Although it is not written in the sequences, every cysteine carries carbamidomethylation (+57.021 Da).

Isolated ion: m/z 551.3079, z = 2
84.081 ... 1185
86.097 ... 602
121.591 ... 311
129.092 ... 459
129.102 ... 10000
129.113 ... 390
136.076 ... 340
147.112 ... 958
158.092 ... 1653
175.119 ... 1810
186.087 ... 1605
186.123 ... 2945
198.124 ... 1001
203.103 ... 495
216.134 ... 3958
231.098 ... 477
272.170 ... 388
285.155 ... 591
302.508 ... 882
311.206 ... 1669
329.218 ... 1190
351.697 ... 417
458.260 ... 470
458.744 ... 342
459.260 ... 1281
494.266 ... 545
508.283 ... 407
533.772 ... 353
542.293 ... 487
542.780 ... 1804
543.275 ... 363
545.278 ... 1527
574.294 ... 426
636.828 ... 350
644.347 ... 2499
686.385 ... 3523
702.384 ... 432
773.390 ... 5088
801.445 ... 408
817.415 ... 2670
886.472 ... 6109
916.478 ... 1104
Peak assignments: 175.119 [y1 +R]; 545.278 [y4 +NQQ]; 644.347 [y5 +V]; 773.390 [y6 +E]; 886.472 [y7 +L]; 216.134 [b2 +SK]; 329.218 [b3 +L]; 458.260 [b4 +E]; 158.092 [y1-NH3]; 198.124 [b2-H2O]; 311.206 [b3-H2O]; 542.293 [precursor-H2O 2+]; 84.081 [imm K-NH3]; 86.097 [imm L/I]; 129.113 [imm R]
ID: SKLEVNQQR
Confidence: fairly high, 90%
Modifications: none
Calculated mass: 1100.5938 Da
Explained intensity: 47%
Bonds covered: 5 of 8
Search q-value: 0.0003
Order not fixed by the main ion series: S1-K2, N6-Q8
Probably co-isolated: NAVDKDNGIR, charge 2, m/z 551.29; its peaks: 186.087 [b2]; 285.155 [b3]; 574.294 [y5]; 702.384 [y6]; 817.415 [y7]; 916.478 [y8]

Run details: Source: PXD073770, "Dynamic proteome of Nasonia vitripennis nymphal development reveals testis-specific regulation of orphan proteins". Derived from Nasonia vitripennis. Tissues crushed in liquid nitrogen, lysed in PBS with 0.1% SDS and protease inhibitors; 15 µg short-run SDS-PAGE, single band in-gel reduced, alkylated, trypsin-digested; label-free nanoLC-MS/MS on Q Exactive HF. Proteolysis was carried out with trypsin. Instrument used: Q Exactive HF.